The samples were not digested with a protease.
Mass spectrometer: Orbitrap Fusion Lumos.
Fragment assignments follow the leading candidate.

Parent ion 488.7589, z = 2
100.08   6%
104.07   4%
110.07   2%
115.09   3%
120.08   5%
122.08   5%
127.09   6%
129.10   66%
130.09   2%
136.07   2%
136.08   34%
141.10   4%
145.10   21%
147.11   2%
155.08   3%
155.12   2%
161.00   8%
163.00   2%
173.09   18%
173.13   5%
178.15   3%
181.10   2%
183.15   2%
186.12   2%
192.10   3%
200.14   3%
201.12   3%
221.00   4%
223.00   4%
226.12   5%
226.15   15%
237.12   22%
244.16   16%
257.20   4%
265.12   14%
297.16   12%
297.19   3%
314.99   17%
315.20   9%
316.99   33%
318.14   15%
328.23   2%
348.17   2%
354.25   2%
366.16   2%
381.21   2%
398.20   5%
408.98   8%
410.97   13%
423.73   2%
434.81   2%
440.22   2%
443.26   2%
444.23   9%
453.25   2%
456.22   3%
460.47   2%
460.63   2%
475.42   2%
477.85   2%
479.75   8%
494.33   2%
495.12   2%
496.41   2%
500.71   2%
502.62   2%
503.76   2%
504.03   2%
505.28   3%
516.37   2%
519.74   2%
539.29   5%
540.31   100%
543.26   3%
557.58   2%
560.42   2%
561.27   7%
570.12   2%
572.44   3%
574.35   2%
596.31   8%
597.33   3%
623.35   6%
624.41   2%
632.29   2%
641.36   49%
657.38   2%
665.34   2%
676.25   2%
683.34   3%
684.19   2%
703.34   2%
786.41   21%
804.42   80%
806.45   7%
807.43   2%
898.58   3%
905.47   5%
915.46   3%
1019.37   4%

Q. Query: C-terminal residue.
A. Lysine, K.

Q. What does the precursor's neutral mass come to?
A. 975.503 Da, obtained as 2 × (m/z − 1.00728).

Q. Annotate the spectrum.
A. 147.11 (y1) | 244.16 (y2) | 315.20 (y3) | 443.26 (y4) | 540.31 (y5) | 641.36 (y6) | 804.42 (y7) | 905.47 (y8) | 173.09 (b2) | 129.10 (y1-H2O) | 130.09 (y1-NH3) | 226.15 (y2-H2O) | 297.19 (y3-H2O) | 623.35 (y6-H2O) | 786.41 (y7-H2O) | 444.23 (y8-H2O 2+) | 155.08 (b2-H2O) | 318.14 (b3-H2O) | 145.10 (a2) | 479.75 (prec-H2O 2+) | 226.12 (internal PQ) | 237.12 (internal TY-CO) | 265.12 (internal TY) | 297.16 (internal PQA) | 366.16 (internal TYT) | 398.20 (internal TPQA) | 136.08 (immonium Y)

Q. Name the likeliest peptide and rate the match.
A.
#1 ATYTPQAPK: 0.99

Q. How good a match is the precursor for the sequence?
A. Taking 488.7585 as the calculated m/z, the error equals +0.7 ppm.

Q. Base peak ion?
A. m/z 540.31 is labelled y5, which refers to the last 5 residues (PQAPK), charge 1+.

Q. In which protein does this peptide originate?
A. Pleckstrin homology domain-containing family O member 1 (PLEKHO1, Q53GL0), residues 251 to 259.

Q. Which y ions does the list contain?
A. y1, y2, y3, y4, y5, y6, y7 and y8.